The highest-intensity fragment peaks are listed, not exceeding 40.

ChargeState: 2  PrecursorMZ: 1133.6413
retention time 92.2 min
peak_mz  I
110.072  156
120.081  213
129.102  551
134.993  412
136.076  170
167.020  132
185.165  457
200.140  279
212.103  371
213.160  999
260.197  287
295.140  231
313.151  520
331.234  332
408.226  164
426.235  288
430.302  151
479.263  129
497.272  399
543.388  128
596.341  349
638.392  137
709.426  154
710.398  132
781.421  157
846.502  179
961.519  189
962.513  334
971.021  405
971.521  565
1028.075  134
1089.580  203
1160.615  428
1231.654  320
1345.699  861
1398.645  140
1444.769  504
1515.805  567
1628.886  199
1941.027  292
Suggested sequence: LVIPNTLAVNAAQDSTDLVAKL
Reliability: very strong
Mods: none; Formula: C100H172N26O33; Calculated monoisotopic mass: 2265.2580 Da; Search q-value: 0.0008; Taxon: Homo sapiens; Order not fixed by the main ion series: L1-V2, P4-T6, S15-D17, K21-L22
Annotation: a2 = 185.17; internal AK = 200.14; internal PN = 212.10; b2 = 213.16; y2 = 260.20; internal PNT-H2O = 295.14; internal PNT = 313.15; y3 = 331.23; internal IPNT = 426.24; y4 = 430.30; internal PNTLA = 497.27; y5 = 543.39; internal PNTLAV = 596.34; b6 = 638.39; y8 = 846.50; y9 = 961.52; y19-NH3^2+ = 962.51; y19^2+ = 971.02; y19^2+ isotope = 971.52; y10 = 1089.58; y11 = 1160.62; y12 = 1231.65; y13 = 1345.70; y14 = 1444.77; y15 = 1515.81; y16 = 1628.89; y19 = 1941.03

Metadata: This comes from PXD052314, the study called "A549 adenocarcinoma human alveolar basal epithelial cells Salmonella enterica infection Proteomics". The study covers Escherichia coli and Homo sapiens. Conditions of this sample: strain: A549; material: cells. Measurement was carried out with no protease digestion. For these measurements the instrument was Orbitrap Exploris 480 and fragmentation was done by HCD.